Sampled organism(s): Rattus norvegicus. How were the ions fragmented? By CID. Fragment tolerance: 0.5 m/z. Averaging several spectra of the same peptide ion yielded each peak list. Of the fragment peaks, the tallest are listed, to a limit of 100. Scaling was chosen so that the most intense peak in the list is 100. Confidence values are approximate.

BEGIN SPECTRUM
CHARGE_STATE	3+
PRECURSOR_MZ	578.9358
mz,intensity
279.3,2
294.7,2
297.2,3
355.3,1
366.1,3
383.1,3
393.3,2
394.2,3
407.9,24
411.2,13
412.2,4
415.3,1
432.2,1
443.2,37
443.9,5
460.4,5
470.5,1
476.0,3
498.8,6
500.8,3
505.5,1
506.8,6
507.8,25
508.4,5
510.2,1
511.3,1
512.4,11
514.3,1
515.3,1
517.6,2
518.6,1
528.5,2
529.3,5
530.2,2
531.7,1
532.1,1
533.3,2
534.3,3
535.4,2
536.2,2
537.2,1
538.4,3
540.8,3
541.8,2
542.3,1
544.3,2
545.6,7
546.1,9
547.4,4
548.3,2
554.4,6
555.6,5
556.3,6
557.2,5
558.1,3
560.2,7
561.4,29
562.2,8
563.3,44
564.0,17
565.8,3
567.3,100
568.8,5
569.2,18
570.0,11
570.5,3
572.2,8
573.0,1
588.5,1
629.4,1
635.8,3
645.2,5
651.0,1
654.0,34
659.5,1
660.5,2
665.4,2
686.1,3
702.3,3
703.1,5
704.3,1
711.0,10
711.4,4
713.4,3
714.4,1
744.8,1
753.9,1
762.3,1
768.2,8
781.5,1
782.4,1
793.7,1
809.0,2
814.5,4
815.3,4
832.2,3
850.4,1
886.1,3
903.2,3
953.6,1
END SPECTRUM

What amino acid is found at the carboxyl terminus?
Arginine, i.e. R.

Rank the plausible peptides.
EANNYEEAPEKPTSR (99%)

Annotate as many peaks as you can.
407.9 [y(7)++], 411.2 [b(4)-H2O], 443.2 [y(8)++], 460.4 [y(4)], 507.8 [y(9)++], 512.4 [y(13)+++], 563.3 [y(10)-H2O++], 572.2 [y(10)++], 654.0 [y(11)++], 711.0 [y(12)++], 814.5 [y(7)]

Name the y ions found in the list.
y4, y7, y8, y9, y10, y11, y12 and y13.